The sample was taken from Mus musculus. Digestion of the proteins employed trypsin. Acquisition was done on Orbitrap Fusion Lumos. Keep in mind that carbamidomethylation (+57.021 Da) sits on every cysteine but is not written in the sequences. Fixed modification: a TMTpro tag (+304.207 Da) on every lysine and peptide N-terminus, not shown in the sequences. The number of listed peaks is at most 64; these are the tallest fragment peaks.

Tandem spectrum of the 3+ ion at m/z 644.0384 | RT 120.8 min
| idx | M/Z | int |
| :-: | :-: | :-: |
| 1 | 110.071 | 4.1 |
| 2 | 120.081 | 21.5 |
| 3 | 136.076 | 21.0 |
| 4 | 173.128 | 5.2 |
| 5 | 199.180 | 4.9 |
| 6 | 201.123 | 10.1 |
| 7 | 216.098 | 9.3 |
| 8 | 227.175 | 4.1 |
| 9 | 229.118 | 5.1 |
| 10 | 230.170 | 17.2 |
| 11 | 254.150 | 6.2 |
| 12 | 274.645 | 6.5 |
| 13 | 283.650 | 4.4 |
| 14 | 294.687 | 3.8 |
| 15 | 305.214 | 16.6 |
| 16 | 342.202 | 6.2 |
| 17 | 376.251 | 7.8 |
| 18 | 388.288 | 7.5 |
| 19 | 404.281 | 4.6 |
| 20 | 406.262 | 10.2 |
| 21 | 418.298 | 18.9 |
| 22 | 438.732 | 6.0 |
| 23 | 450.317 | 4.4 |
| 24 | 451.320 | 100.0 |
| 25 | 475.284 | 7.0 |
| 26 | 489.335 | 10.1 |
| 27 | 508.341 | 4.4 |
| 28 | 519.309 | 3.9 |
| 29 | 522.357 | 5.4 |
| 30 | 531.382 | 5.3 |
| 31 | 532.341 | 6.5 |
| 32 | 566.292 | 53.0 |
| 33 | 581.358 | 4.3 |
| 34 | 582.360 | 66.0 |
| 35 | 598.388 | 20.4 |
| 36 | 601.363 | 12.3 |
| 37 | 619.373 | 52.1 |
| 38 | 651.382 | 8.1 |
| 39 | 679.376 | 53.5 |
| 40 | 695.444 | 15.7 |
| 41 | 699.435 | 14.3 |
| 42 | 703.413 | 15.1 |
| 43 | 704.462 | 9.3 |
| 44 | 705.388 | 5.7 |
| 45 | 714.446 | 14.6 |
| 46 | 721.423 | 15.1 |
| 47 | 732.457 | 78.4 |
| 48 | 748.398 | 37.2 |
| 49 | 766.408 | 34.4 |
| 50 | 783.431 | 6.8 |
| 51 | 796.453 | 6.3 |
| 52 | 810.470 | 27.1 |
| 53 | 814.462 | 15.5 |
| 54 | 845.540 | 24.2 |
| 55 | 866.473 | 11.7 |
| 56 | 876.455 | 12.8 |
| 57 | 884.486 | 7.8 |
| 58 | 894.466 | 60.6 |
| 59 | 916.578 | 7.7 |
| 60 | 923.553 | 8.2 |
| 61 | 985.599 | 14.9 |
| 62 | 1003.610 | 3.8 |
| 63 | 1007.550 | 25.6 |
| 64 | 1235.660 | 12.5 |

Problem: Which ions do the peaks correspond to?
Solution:
- 173.128: internal LS-CO
- 199.180: internal LL-CO
- 201.123: internal LS
- 216.098: internal SQ
- 227.175: internal LL
- 229.118: internal LD
- 305.214: whole tag
- 342.202: internal LLD
- 406.262: b1
- 451.320: y1
- 566.292: b2
- 582.360: y2
- 651.382: a3
- 679.376: b3
- 695.444: y3
- 748.398: b4-H2O
- 766.408: b4
- 810.470: y4
- 866.473: a5
- 876.455: b5-H2O
- 894.466: b5
- 923.553: y5
- 1007.550: b6
- 1235.660: b8

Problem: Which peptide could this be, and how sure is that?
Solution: TCLSQLLDIMK
ID confidence: 0.99

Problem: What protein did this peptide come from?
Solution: Cyclin-H (Ccnh, Q61458), residues 243 to 253.

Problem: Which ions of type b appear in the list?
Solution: b1, b2, b3, b4, b5, b6 and b8.

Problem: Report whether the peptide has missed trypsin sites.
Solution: Missed cleavages: none.